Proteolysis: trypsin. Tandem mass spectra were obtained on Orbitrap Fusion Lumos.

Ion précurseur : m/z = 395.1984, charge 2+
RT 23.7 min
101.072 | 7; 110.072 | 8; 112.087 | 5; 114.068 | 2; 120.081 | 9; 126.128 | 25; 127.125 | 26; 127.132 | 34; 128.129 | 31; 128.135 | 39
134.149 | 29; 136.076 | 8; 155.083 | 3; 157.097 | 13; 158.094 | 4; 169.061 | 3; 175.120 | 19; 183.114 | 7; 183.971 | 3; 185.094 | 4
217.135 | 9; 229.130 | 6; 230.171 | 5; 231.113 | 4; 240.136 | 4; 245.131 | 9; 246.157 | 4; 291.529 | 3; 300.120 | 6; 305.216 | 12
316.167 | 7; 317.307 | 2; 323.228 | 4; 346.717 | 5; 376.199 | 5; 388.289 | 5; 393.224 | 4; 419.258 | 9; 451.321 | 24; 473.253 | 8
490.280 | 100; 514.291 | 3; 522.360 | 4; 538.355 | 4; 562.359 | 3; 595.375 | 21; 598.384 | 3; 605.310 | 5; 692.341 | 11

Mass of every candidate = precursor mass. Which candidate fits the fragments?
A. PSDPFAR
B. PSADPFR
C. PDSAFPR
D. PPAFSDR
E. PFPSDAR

Option A. Series b and y, matched ions: 8 for A, 4 for B, 4 for C, 2 for D and 4 for E.

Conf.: 0.99
Peaks accounted for:
mz,ion
490.280,y4
175.120,y1
157.097,a2
692.341,y6
120.081,imm F
473.253,y4-NH3
316.167,int(PFA)
300.120,b3
229.130,y2-NH3
605.310,y5
112.087,imm R-NH3
376.199,y3-NH3
158.094,y1-NH3
185.094,b2
246.157,y2
393.224,y3